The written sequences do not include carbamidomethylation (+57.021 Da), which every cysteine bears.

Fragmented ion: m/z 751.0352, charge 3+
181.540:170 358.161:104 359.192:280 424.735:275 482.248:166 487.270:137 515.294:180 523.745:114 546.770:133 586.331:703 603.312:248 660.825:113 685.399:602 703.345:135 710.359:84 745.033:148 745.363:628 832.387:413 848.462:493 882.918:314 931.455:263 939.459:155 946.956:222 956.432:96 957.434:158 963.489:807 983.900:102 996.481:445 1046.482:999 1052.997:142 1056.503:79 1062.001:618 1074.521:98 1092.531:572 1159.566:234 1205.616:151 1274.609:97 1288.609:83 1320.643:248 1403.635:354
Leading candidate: KMNLSEEVDLEDYVARPDK (99%)
Mods: none
Calculated mass: 2250.0838 Da
Precursor error: -0.0 ppm
Bond coverage: 16 of 18
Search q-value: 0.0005
Protein's organism: Homo sapiens
Cleavage: one end was not made by the enzyme
Order not shown by the fragments: S5-E6, P17-D18
Assignments: y3 (359.192), y4 (515.294), y5 (586.331), y6 (685.399), y7 (848.462), y7^2 (424.735), y8 (963.489), y8^2 (482.248), y9 (1092.531), y9^2 (546.770), y10 (1205.616), y10^2 (603.312), y11 (1320.643), y11^2 (660.825), y12^2 (710.359), y15^2 (882.918), y16^2 (939.459), y17^2 (996.481), y18^2 (1062.001), b4 (487.270), b6 (703.345), b7 (832.387), b8 (931.455), b9 (1046.482), b9^2 (523.745), b10 (1159.566), b11 (1288.609), b12 (1403.635), b16^2 (946.956), b18^2 (1052.997), y9-18 (1074.521), p-18^3 (745.033), p-17^3 (745.363), internal EEV (358.161)

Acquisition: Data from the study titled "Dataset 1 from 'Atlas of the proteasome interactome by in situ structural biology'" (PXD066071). Sample origin: Homo sapiens. Recorded for this sample: treatment: in situ SDA crosslinking with UV; fraction: SEC fraction 8. Cleavage enzyme: trypsin. For these measurements the instrument was Orbitrap Eclipse.